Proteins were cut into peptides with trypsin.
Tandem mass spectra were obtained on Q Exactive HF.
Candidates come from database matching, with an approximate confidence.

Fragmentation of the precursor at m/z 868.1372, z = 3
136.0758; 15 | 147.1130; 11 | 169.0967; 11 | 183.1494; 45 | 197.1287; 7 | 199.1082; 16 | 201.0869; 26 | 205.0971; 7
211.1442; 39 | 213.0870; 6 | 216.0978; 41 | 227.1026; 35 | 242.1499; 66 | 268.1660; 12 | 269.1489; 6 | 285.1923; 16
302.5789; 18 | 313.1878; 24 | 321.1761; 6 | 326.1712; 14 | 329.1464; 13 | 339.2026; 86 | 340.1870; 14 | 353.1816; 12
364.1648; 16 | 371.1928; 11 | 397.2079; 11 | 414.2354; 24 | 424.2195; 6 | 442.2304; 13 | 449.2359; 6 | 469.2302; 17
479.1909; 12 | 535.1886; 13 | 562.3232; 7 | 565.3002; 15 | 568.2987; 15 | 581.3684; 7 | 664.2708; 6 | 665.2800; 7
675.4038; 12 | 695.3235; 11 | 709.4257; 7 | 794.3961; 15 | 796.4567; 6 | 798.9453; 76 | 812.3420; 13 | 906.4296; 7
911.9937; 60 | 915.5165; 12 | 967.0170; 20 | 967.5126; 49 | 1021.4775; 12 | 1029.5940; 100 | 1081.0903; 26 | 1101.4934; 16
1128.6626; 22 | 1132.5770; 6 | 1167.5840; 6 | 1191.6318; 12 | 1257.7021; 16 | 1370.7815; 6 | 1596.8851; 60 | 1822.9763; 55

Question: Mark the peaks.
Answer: 147.11 [y1+ +K]; 321.18 [y3+ +SS]; 449.24 [y4+ +Q]; 562.32 [y5+ +I]; 675.40 [y6+ +L]; 1029.59 [y9+ +PKE]; 1128.66 [y10+ +V]; 1257.70 [y11+ +E]; 1370.78 [y12+ +L]; 1596.89 [y14+ +PE]; 798.95 [y14++]; 1822.98 [y16+ +PE]; 911.99 [y16++]; 1081.09 [y19++ +PIQ]; 242.15 [b3+ +AGL]; 313.19 [b4+ +A]; 442.23 [b5+ +E]; 915.52 [y8-NH3+]; 967.02 [y17-H2O++]; 967.51 [y17-NH3++]; 424.22 [b5-H2O+]; 285.19 [a4+]; 414.24 [a5+]; 183.15 [internal PI-CO]; 197.13 [internal VP]; 199.11 [internal EP-CO]; 201.09 [internal AE]; 211.14 [internal PI]; 216.10 [internal QS]; 227.10 [internal EP]; 326.17 [internal EVP]; 339.20 [internal PIQ]; 340.19 [internal EPI]; 371.19 [internal GLAE]; 469.23 [internal EPEL]; 565.30 [internal PIQPE]; 568.30 [internal PELEV]; 581.37 [internal PKELI]; 695.32 [internal PEPELE]; 709.43 [internal PKELIQ]

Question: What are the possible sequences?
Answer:
  AGLAEPIQPEPELEVPKELIQSSK: very strong, 99%

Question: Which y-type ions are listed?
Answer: y1, y3, y4, y5, y6, y9, y10, y11, y12, y14, y16 and y19.